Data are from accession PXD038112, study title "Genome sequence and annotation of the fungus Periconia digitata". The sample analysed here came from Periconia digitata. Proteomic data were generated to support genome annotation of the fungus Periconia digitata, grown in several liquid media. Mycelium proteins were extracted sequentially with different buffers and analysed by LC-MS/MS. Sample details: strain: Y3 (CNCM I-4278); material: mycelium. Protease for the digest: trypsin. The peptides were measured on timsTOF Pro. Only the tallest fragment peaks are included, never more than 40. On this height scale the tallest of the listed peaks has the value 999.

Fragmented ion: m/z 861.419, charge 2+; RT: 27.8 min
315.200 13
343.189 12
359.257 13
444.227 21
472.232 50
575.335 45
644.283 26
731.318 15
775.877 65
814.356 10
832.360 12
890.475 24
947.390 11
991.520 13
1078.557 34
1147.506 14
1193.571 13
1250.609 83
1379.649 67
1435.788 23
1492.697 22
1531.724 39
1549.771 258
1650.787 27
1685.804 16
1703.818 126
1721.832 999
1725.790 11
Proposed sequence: ATGLEGDSTDTVSEVIK
Confidence: 99%
PTMs: none
Share of listed intensity explained: 87%
Bonds covered: 12 of 16
Protein: Alcohol dehydrogenase-like N-terminal domain-containing protein (PDIGIT_LOCUS15768, A0A9W4XSF2)
Protein positions: 299-315
Residues whose order the peaks leave open: T11-V12, S13-E14, V15-K17
Identified fragments: 315.200 is a4 | 343.189 is b4 | 359.257 is y3 | 472.232 is b5 | 575.335 is y5 | 644.283 is b7 | 731.318 is b8 | 814.356 is b9-H2O | 832.360 is b9 | 890.475 is y8 | 947.390 is b10 | 991.520 is y9 | 1078.557 is y10 | 1147.506 is b12 | 1193.571 is y11 | 1250.609 is y12 | 1379.649 is y13 | 1492.697 is y14 | 1531.724 is y15-H2O | 1549.771 is y15 | 1650.787 is y16 | 1721.832 is precursor